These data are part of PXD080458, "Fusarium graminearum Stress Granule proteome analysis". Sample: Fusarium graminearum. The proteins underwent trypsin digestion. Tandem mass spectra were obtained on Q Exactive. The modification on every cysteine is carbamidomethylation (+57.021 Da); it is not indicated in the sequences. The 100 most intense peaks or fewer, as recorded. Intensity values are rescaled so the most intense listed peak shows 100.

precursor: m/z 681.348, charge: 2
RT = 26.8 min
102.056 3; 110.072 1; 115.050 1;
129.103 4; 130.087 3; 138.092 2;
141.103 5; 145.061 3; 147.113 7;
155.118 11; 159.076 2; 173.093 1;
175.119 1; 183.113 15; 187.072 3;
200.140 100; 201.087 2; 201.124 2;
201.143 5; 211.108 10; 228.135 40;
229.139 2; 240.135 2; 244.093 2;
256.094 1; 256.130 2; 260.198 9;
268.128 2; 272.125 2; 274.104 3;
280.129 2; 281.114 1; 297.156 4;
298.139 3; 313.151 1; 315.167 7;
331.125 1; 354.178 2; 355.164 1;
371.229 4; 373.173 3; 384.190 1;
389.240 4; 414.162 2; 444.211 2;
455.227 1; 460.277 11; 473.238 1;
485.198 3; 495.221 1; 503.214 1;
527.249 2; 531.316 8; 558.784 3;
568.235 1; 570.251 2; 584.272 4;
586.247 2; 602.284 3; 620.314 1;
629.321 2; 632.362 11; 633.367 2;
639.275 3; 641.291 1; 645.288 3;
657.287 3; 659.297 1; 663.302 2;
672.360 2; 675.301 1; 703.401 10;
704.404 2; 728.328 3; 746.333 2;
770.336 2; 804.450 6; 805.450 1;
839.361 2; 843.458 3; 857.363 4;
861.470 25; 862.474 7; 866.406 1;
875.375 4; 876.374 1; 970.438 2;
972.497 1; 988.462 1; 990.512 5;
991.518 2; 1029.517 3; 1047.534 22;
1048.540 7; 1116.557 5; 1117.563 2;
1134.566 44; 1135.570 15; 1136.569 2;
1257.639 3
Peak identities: 147.113 (y1); 260.198 (y2); 389.240 (y3); 460.277 (y4); 531.316 (y5); 632.362 (y6); 703.401 (y7); 804.450 (y8); 861.470 (y9); 990.512 (y10); 1047.534 (y11); 1134.566 (y12); 228.135 (b2); 315.167 (b3); 659.297 (b7); 129.103 (y1-H2O); 130.087 (y1-NH3); 371.229 (y3-H2O); 843.458 (y9-H2O); 972.497 (y10-H2O); 1029.517 (y11-H2O); 1116.557 (y12-H2O); 558.784 (y12-H2O++); 211.108 (b2-NH3); 297.156 (b3-H2O); 298.139 (b3-NH3); 354.178 (b4-H2O); 355.164 (b4-NH3); 641.291 (b7-H2O); 200.140 (a2); 145.061 (internal SG); 159.076 (internal GT); 173.093 (internal TA); 183.113 (internal LS-H2O); 187.072 (internal GE); 201.087 (internal AE); 201.124 (internal LS); 244.093 (internal GEG); 256.094 (internal SGE-H2O); 272.125 (internal AAE); 274.104 (internal SGE); 331.125 (internal SGEG); 373.173 (internal TAAE); 102.056 (imm(E)); 201.143 (a2 M+1); 229.139 (b2 M+1); 633.367 (y6 M+1); 704.404 (y7 M+1); 805.450 (y8 M+1); 862.474 (y9 M+1); 991.518 (y10 M+1); 1048.540 (y11 M+1); 1117.563 (y12-H2O M+1); 1135.570 (y12 M+1); 1136.569 (y12 M+2)
Putative peptide: NLSGEGTATAAEIK, probability 99%
Theoretical neutral mass: 1360.6834 Da
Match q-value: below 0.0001
Source protein: Iron-sulfur cluster biogenesis chaperone, mitochondrial (FUG_LOCUS356128, A0A2H3G1T1)
Organism: Gibberella zeae
Neutral mass: 1360.681 Da
Order not shown by the fragments: N1-L2